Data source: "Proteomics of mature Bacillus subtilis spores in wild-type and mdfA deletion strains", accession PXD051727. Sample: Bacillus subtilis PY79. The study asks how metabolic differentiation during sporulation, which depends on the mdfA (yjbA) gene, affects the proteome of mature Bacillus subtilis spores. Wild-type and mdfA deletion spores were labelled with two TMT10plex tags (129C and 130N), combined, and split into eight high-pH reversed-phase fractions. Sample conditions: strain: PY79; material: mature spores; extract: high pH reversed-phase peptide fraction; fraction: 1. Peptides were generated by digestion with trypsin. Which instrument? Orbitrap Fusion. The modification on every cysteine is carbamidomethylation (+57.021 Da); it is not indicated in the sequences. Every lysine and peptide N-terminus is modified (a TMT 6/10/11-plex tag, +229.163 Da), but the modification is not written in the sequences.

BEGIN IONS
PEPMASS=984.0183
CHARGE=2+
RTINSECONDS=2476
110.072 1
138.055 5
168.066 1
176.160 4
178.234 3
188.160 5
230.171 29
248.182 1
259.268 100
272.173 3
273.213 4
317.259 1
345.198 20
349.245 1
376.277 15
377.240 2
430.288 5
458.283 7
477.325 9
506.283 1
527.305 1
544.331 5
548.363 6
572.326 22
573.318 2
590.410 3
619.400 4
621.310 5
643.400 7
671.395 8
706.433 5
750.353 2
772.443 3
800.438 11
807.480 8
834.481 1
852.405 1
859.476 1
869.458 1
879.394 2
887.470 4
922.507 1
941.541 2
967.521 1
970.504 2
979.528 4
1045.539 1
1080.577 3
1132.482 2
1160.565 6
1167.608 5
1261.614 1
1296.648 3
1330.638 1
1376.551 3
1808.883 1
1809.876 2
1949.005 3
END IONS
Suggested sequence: DLNVESTGDTSAATK, 0.99
Calculated monoisotopic mass: 1966.0261 Da; Error: -2.0 ppm; Intensity explained: 55%; Bond coverage: 14 of 14; Neutral mass: 1966.022 Da
Fragment annotation: 230.171 whole tag, 572.326 b3, 345.198 b1, 376.277 y1, 800.438 b5, 477.325 y2, 671.395 b4, 807.480 y6, 458.283 b2, 643.400 a4, 548.363 y3, 1160.565 b9, 430.288 a2, 544.331 a3, 1167.608 y10, 706.433 y5, 887.470 b6, 619.400 y4, 979.528 y8, 1296.648 y11, 1080.577 y9, 772.443 a5, 970.504 b7-H2O, 1045.539 b8, 869.458 b6-H2O, 922.507 y7, 1261.614 b10, 859.476 a6, 1330.638 b11-H2O
Probable second peptide in the scan: FEDEEHDEDTIK [z=2] - 506.283 b2, 590.410 y3, 621.310 b3, 750.353 b4, 834.481 y5, 879.394 b5